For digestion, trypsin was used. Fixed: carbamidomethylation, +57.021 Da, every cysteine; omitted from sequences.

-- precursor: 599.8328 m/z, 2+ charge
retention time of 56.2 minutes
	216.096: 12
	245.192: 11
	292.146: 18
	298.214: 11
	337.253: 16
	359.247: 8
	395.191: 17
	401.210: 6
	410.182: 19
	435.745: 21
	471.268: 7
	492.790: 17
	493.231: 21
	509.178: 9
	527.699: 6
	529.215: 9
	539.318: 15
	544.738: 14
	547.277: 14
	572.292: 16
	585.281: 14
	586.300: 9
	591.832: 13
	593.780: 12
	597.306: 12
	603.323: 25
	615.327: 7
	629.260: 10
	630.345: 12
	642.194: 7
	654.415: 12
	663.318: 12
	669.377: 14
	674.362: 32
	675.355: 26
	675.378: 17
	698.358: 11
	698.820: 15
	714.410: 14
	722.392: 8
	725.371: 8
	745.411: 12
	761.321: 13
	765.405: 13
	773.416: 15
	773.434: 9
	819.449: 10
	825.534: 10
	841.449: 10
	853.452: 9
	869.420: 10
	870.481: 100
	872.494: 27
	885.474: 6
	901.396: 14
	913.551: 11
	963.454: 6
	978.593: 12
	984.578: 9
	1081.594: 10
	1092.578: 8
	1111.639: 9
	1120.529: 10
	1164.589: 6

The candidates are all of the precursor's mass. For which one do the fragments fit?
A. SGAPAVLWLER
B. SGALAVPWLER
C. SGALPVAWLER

C, SGALPVAWLER. Ion types: b and y; matched: 3 for A, 5 for B and 7 for C.

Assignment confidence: 99%
Fragment matches:
  870.481 y7
  674.362 y5
  603.323 y4
  435.745 y7(2+)
  216.096 b3
  1111.639 y10
  586.300 y4-NH3
  853.452 y7-NH3
  773.434 y6